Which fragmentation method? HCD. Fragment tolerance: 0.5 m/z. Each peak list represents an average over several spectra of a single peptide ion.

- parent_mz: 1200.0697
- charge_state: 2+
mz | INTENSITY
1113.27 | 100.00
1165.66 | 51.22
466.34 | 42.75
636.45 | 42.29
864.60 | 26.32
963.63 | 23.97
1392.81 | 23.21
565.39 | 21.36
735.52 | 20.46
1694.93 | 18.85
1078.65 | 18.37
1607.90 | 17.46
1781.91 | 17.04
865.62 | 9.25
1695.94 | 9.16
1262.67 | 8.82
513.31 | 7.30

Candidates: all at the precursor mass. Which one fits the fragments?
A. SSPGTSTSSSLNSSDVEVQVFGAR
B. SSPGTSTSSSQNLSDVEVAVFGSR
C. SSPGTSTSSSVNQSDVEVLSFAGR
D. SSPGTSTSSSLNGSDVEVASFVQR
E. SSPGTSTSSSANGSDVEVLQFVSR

Choose B, SSPGTSTSSSQNLSDVEVAVFGSR. Series b and y, matched ions: 4 for A, 13 for B, 4 for C, 5 for D and 5 for E.

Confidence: 0.99
Peak annotations: y22²⁺ = 1113.27, y11 = 1165.66, y4 = 466.34, y6 = 636.45, y8 = 864.60, y9 = 963.63, y13 = 1392.81, y5 = 565.39, y7 = 735.52, y16 = 1694.93, y10 = 1078.65, y15 = 1607.90, y17 = 1781.91, y8 iso1 = 865.62, y16 iso1 = 1695.94